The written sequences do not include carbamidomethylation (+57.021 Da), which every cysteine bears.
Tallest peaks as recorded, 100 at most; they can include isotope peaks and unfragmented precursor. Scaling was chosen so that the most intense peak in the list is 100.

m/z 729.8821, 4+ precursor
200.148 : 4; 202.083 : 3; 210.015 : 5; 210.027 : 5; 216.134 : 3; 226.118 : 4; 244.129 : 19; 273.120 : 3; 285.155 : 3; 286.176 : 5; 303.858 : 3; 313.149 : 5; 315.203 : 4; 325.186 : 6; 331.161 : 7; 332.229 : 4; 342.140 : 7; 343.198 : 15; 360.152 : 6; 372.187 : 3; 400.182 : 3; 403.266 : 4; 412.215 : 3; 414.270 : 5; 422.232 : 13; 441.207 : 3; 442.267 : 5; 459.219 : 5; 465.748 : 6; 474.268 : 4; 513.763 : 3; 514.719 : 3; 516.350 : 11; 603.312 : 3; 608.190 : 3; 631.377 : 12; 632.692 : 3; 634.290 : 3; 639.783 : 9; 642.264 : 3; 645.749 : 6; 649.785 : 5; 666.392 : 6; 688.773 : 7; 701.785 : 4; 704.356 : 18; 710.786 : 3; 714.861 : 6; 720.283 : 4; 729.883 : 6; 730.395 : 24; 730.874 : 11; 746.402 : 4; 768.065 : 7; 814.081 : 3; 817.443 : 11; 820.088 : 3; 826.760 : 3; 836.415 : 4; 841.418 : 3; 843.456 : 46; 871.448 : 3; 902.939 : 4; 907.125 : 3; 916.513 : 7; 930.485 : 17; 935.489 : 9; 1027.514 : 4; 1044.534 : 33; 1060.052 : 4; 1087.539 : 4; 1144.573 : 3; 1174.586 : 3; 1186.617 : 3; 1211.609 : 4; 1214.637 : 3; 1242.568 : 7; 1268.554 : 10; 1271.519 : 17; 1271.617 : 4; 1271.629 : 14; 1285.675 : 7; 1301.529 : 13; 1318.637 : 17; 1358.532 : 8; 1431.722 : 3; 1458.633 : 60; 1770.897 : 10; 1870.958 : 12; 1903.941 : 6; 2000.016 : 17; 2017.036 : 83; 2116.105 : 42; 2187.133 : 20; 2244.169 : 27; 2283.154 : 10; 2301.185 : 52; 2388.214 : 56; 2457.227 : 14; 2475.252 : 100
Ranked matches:
1) VVSGVSSGGAVFVVRDDAGINSPDDLAGKK: 0.99
Modifications: none
Explained intensity: 63%
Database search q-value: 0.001
Protein match: ABC uptake transporter, substrate-binding protein (NVIE_028050, A0A060HUG7)
Organism: Nitrososphaera viennensis
Peak identities: 202.083 (internal-NS); 226.118 (internal-VSG-H2O); 244.129 (internal-VSG); 273.120 (internal-SGGA); 285.155 (internal-GIN); 286.176 (b3); 315.203 (y3-NH3); 325.186 (b4-H2O); 331.161 (internal-SGVS); 332.229 (y3); 343.198 (b4); 372.187 (internal-GINS); 403.266 (y4); 414.270 (a5); 422.232 (y8++); 442.267 (b5); 465.748 (y9++); 513.763 (y10-H2O++); 516.350 (y5); 631.377 (y6); 729.883 (precursor++++); 746.402 (y7); 836.415 (y16++); 843.456 (y8); 871.448 (b19-H2O++); 930.485 (y9); 935.489 (y18++); 1027.514 (y10-NH3); 1044.534 (y10); 1214.637 (y12); 1285.675 (y13); 1770.897 (y17); 2000.016 (y19-NH3); 2017.036 (y19); 2116.105 (y20); 2187.133 (y21); 2244.169 (y22); 2283.154 (y23-H2O); 2301.185 (y23); 2388.214 (y24); 2457.227 (y25-H2O); 2475.252 (y25)

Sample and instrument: Organism of origin: Nitrososphaera viennensis EN76. Conditions of this sample: strain: EN76; material: membrane fraction; medium: freshwater medium with ammonium chloride and pyruvate; setting: continuous bioreactor culture; extract: n-dodecyl-beta-D-maltoside solubilised membrane proteins, gel bands. The peptides come from proteins digested with trypsin. The instrument used was Q Exactive HF. Charge deconvolution was applied to those fragments whose charge was readable.